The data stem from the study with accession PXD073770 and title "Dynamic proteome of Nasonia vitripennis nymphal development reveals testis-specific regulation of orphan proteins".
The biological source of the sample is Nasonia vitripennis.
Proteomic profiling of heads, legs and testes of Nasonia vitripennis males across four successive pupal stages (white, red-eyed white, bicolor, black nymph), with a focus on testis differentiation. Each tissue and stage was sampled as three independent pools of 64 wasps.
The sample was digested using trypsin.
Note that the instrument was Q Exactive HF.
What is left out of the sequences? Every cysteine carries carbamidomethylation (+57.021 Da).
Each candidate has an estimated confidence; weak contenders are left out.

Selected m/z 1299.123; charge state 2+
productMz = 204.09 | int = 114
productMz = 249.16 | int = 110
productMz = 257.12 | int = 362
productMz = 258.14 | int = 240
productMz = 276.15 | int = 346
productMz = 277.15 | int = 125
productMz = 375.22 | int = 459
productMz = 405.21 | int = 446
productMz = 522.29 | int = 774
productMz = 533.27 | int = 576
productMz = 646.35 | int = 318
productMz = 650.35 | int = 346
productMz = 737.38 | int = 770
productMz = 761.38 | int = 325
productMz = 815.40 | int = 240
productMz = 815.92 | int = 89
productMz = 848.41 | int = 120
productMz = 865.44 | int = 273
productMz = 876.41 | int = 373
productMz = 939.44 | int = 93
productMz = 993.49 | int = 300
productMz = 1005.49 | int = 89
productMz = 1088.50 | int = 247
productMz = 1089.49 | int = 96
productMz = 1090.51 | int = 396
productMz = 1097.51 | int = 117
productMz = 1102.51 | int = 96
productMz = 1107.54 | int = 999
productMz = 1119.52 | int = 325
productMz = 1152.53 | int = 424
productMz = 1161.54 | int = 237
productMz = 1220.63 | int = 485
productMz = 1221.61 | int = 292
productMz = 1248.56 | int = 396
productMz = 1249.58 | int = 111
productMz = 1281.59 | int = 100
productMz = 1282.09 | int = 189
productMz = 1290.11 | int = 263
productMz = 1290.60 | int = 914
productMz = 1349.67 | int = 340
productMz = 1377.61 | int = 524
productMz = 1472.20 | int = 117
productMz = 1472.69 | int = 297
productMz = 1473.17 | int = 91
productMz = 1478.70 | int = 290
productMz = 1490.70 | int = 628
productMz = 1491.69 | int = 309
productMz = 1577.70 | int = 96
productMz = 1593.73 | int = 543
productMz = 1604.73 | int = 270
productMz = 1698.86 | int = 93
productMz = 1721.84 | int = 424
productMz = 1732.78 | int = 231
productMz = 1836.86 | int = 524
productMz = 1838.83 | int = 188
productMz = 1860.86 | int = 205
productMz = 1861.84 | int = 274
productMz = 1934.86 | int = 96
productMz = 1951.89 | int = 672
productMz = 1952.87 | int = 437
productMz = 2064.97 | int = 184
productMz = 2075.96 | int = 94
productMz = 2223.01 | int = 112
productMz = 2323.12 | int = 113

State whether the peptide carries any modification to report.
The answer is no.

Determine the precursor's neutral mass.
2596.231 Da; that is (m/z − 1.00728) times 2.

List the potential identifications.
LYQQLDDKDEEINQQSQFVEK
Conf.: secure

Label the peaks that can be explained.
1107.54  y9
1290.60  precursor-17(2+)
522.29  y4
737.38  y6
1951.89  y16
1490.70  b12
533.27  b4
1593.73  y13
1377.61  b11
1836.86  y15
1220.63  y10
375.22  y3
405.21  b3
1152.53  b19-18(2+)
1721.84  y14
1248.56  b10
1090.51  y9-17
876.41  b7
257.12  QQ internal
276.15  y2
650.35  y5
1349.67  y11
1119.52  b9
761.38  b6
646.35  b5
993.49  y8
1472.69  b12-18
1478.70  y12
865.44  y7
1604.73  b13
1290.11  precursor-18(2+)
1088.50  y18-17(2+)
258.14  y2-18
1161.54  b19(2+)
1732.78  b14
1860.86  b15
2064.97  y17
277.15  b2
848.41  y7-17
2223.01  b18
249.16  a2
1934.86  y16-17
1102.51  b9-17
2075.96  b17

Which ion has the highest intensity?
What appears at m/z 1107.54 is y9, namely the last 9 residues (NQQSQFVEK), charge 1+.

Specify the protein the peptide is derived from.
Kinesin-like protein (A0A7M7TDY1), residues 453 to 473; it is shared, with other genes numbering 8.

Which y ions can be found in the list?
y2, y3, y4, y5, y6, y7, y8, y9, y10, y11, y12, y13, y14, y15, y16 and y17.

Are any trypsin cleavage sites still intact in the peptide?
Yes, 1: after K8.